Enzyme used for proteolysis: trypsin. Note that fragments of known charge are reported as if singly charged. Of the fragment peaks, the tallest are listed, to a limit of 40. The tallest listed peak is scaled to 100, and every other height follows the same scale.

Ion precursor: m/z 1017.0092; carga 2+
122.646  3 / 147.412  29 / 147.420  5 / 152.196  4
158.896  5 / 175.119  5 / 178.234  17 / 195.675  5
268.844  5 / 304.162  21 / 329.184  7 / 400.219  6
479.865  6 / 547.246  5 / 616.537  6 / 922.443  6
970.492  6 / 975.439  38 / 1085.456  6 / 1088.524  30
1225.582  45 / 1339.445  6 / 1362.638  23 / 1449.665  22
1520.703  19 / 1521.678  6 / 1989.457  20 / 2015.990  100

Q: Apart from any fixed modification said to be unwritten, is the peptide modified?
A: No modifications to list.

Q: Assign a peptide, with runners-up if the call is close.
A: QSLAIASHHLGEIEQDER (very strong)

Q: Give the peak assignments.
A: 175.12 y(1), 304.16 y(2), 329.18 b(3), 400.22 b(4), 547.25 y(4), 975.44 y(8), 1088.52 y(9), 1225.58 y(10), 1362.64 y(11), 1449.67 y(12), 1520.70 y(13)

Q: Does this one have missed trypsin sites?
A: It has none.

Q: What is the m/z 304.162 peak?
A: Peak m/z 304.162 -> y(2): the last 2 residues (ER), charge 1+.